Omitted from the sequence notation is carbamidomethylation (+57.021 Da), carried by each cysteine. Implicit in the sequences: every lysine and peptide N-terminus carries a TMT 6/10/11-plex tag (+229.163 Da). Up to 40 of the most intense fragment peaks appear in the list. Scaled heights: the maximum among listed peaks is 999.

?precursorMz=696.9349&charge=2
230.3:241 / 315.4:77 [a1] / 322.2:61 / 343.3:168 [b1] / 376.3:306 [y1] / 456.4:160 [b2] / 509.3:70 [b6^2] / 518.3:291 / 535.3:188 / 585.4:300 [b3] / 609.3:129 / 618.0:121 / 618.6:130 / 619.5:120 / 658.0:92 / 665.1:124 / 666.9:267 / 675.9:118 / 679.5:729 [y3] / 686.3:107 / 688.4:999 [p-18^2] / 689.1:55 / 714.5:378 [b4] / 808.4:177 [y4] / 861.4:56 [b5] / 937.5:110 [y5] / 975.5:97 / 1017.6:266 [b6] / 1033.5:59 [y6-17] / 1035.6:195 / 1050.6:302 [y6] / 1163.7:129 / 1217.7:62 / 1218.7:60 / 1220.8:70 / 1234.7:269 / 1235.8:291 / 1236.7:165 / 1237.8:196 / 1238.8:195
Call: ILEEFRK
Confidence: 99%
Modifications: only the fixed ones | Molecular formula: C59[13C]8H111N13[15N]2O16 | Matched intensity: 52% | Cleavages seen: 6 of 6 | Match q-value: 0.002 | Order not fixed by the main ion series: none

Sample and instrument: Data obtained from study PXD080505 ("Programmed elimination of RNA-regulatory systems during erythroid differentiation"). The study's record names Homo sapiens and Mus musculus. The sample: material: sorted blood reticulocytes; method: TMT multiplexed, SPS-MS3 with FAIMS; fraction: BPRP fraction 01. Digestion was done with trypsin. Fragmented by CID. Fragment masses are of low resolution, good to about 0.5 m/z.